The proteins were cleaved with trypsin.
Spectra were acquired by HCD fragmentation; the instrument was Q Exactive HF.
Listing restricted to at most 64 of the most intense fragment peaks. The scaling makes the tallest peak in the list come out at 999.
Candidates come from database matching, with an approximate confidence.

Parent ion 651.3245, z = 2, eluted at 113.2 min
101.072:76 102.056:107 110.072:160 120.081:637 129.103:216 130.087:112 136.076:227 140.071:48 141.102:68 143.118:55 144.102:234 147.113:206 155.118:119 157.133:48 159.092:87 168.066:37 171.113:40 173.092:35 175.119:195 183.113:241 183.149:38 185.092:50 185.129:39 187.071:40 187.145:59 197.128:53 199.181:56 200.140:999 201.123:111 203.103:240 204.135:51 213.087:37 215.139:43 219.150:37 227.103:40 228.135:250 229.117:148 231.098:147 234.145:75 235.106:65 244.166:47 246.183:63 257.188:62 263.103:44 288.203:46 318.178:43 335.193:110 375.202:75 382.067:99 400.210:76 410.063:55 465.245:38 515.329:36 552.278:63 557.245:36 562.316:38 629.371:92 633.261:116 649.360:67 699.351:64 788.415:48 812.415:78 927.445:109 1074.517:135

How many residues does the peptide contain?
Peptide length = 11 residues.

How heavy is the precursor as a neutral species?
Computed: 1300.634 Da. Method: (m/z − 1.00728) × 2.

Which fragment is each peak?
147.11 y1 +K
234.15 y2 +S
335.19 y3 +T
562.32 y5 +NL
649.36 y6 +S
812.42 y7 +Y
927.45 y8 +D
1074.52 y9 +F
228.14 b2 +NL
375.20 b3 +F
129.10 y1-18
130.09 y1-17
200.14 a2
187.15 internal-LT-28
197.13 internal-LT-18
215.14 internal-LT
235.11 internal-FD-28
263.10 internal-FD
120.08 immonium F
136.08 immonium Y

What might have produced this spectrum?
NLFDYSNLTSK, 99%

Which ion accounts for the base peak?
The ion at m/z 200.140 is a2, corresponding to the first 2 residues (NL), charge 1+, minus CO.